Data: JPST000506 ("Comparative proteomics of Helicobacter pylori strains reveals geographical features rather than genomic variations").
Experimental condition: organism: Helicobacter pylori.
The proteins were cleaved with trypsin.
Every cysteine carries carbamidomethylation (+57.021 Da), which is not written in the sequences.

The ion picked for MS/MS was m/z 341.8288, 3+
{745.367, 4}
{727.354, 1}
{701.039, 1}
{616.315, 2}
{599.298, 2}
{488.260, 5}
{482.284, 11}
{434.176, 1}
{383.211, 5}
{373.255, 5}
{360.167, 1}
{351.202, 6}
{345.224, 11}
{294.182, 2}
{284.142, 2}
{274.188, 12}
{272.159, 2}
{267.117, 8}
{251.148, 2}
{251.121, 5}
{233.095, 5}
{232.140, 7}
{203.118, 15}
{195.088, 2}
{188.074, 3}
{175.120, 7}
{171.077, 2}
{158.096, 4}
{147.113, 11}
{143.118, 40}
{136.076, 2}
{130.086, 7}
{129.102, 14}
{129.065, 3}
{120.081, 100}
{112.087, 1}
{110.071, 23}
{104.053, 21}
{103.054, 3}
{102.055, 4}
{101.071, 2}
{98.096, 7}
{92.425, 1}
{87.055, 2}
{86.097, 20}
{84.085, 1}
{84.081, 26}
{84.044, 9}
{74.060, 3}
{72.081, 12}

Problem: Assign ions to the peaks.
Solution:
mz,ion
147.113,y1
74.060,y1²⁺
294.182,y2
351.202,y3
488.260,y4
616.315,y5
745.367,y6
129.102,y1-H2O
130.086,y1-NH3
599.298,y5-NH3
727.354,y6-H2O
251.121,a2
195.088,internal-HG
84.044,imm E-H2O
84.081,imm K-NH3
101.071,imm Q
102.055,imm E
104.053,imm M
110.071,imm H
120.081,imm F

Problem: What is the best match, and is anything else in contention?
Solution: FMEQHGFK (99%)